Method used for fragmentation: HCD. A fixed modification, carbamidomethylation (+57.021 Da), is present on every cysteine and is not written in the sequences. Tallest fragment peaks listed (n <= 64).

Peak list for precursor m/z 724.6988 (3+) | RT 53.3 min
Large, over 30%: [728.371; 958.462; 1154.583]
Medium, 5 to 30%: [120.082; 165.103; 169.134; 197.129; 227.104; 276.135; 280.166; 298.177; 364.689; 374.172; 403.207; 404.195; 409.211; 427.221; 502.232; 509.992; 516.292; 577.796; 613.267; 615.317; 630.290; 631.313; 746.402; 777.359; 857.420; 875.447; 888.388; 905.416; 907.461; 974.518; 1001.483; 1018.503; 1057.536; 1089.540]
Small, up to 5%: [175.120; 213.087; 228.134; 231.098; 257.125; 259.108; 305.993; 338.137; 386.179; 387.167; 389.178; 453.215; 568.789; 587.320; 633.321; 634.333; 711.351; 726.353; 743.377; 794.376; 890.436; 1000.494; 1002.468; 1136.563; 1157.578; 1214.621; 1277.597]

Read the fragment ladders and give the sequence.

Converting the precursor at m/z 724.6988 (3+) to neutral mass gives 2171.075 Da.

y series, read from the C-terminus, starting from water plus a proton (19.018):
y1 175.120: +156.102 = R
y3 403.207: +228.087 = maybe M + P, or N + N; order not shown
y4 516.292: +113.085 = L/I
y5 631.313: +115.021 = D
y6 728.371: +97.058 = P
y7 857.420: +129.049 = E
y8 958.462: +101.042 = T
y9 1057.536: +99.074 = V
y10 1154.583: +97.047 = P
From: last y ion; to: whole peptide (MH+); difference: 1017.50 = a gap (residues unknown)

b ions: N-terminus first, starting mass one proton (1.007):
b2 276.135: +275.128 = maybe F + Q, or K + M(+15.99); order not shown
b3 404.195: +128.060 = Q
b5 630.290: +226.095 = maybe E + P; order not shown
b6 777.359: +147.069 = F
b7 905.416: +128.057 = Q
b8 1018.503: +113.087 = L/I
b10 1214.621: +196.118 = maybe P + V; order not shown

Partial sequence: [275.128 Da]Q[226.095 Da]FQLPVTEPDL[228.087 Da]R. L stands for leucine or isoleucine, which have the same mass.

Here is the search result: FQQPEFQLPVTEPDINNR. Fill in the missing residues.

- FQ: calculated 275.127, observed 275.128
- PE: calculated 226.095, observed 226.095
- NN: calculated 228.086, observed 228.087
Its calculated mass is 2171.065 Da, and the precursor gives 2171.075.

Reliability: 99%
Annotated peaks:
  175.120 y1
  403.207 y3
  516.292 y4
  631.313 y5
  728.371 y6
  364.689 y6^2+
  857.420 y7
  958.462 y8
  1057.536 y9
  1154.583 y10
  577.796 y10^2+
  634.333 y11^2+
  276.135 b2
  404.195 b3
  630.290 b5
  777.359 b6
  905.416 b7
  1018.503 b8
  1214.621 b10
  711.351 y6-NH3
  1136.563 y10-H2O
  568.789 y10-H2O^2+
  259.108 b2-NH3
  387.167 b3-NH3
  613.267 b5-NH3
  888.388 b7-NH3
  1000.494 b8-H2O
  1001.483 b8-NH3
  169.134 int. PV-CO
  197.129 int. PV
  213.087 int. PD
  227.104 int. PE
  228.134 int. IN
  231.098 int. TE
  257.125 int. QQ
  280.166 int. PVT-H2O
  298.177 int. PVT
  374.172 int. PEF
  427.221 int. PVTE
  502.232 int. QPEF
  615.317 int. PEFQL
  120.082 immonium F